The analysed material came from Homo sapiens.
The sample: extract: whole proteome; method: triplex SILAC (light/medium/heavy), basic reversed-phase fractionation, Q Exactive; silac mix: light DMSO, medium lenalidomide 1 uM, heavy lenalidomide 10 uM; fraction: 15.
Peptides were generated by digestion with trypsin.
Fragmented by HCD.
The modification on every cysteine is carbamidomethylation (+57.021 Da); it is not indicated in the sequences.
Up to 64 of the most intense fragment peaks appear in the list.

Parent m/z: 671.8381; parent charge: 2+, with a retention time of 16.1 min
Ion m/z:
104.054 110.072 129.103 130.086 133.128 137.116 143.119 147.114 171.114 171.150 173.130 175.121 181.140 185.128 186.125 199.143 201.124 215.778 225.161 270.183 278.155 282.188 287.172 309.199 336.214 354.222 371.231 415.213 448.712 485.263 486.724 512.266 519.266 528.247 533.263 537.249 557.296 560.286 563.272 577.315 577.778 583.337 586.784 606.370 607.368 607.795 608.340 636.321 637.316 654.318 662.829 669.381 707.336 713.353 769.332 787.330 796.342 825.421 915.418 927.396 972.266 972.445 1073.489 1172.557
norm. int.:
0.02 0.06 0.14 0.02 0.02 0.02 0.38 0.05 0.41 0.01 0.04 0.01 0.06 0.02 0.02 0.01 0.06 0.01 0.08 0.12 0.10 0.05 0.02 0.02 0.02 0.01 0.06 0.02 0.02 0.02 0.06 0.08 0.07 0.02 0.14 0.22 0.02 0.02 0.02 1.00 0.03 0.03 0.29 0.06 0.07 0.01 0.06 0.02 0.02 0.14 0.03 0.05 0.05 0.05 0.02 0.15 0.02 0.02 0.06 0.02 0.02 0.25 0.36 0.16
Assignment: AVVTGKDCPHMK (prob. 0.99)
Modifications: only the fixed ones | Chemical formula: C56H95N17O17S2 | Calculated mass: 1341.6533 Da | Matched intensity: 62% | Cleavages seen: 10 of 11
Assignments:
104.054 imm. M
110.072 imm. H
129.103 y1-H2O
130.086 y1-NH3
143.119 a2
147.114 y1
171.114 b2
171.150 VV-CO internal
173.130 VT-CO internal
186.125 GK internal
199.143 VV internal
201.124 VT internal
270.183 b3
278.155 y2
287.172 TGK internal
371.231 b4
415.213 y3
486.724 y8++
512.266 y4
528.247 y9-H2O++
533.263 b10++
537.249 y9++
577.778 y10-H2O++
586.784 y10++
636.321 y11++
662.829 prec-H2O++
787.330 y6
915.418 y7
972.445 y8
1073.489 y9
1172.557 y10